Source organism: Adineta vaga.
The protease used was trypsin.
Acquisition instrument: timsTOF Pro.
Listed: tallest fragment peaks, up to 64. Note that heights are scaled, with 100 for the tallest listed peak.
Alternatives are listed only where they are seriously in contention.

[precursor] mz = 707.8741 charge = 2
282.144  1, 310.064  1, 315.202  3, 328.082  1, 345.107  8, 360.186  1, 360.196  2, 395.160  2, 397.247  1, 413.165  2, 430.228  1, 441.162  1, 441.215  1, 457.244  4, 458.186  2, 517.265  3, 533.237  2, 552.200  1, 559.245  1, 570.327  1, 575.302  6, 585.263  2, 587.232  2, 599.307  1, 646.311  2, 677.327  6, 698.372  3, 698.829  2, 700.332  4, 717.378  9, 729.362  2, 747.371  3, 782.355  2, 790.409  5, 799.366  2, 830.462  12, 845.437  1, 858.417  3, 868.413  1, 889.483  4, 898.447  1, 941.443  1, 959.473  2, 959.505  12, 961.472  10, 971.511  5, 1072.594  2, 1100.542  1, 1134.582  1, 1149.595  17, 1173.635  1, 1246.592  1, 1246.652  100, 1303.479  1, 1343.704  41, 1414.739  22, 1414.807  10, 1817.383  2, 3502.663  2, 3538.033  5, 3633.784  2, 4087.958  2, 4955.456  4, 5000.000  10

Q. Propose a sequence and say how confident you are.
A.
1. APPPYVIC(cam)QIEK (99%)

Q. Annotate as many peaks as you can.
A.
1246.652	y10
1343.704	y11
1414.739	prec
1149.595	y9
677.327	y5
575.302	y9++
790.409	y6
889.483	y7
457.244	PPYV internal
570.327	PPYVI internal
898.447	b8

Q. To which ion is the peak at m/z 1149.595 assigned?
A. m/z 1149.595 = y9; the last 9 residues (PYVICQIEK), charge 1+.

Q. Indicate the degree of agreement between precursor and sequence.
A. A theoretical m/z of 707.8736 puts the error at +0.7 ppm.

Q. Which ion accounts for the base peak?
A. m/z 1246.652 is labelled y10, which refers to the last 10 residues (PPYVICQIEK), charge 1+.

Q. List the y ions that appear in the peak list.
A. y5, y6, y7, y9, y10 and y11.